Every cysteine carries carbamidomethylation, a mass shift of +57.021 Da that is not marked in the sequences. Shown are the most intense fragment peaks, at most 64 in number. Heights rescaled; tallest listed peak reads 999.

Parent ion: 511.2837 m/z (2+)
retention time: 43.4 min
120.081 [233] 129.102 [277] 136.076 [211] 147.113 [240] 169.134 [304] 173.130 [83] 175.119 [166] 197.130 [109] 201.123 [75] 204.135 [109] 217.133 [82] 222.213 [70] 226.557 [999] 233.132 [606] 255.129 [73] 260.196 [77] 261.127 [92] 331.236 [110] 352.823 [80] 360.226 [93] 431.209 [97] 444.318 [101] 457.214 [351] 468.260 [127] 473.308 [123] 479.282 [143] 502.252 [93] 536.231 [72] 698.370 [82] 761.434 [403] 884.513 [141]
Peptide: M(ox)LSTELALK
Reliability: 99%
Modifications: oxidation on M1 | Molecular formula: C44H80N10O15S | Calculated monoisotopic mass: 1020.5525 Da | Explained intensity: 38% | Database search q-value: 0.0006 | Neutral mass: 1020.553 Da | Order not fixed by the main ion series: M1-L2, S3-E5
What each peak is:
| m/z | ion |
|---|---|
| 147.11 | y1 |
| 260.20 | y2 |
| 331.24 | y3 |
| 444.32 | y4 |
| 761.43 | y7 |
| 261.13 | b2 |
| 129.10 | y1-H2O |
| 197.13 | b2-CH4SO |
| 698.37 | b7-CH4SO |
| 233.13 | a2 |
| 479.28 | precursor-CH4SO^2 |

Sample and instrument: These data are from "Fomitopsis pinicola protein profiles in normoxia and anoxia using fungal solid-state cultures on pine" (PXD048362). Sample source (organism): Fomitopsis pinicola. The protease used was trypsin. These spectra were measured on Orbitrap Exploris 480.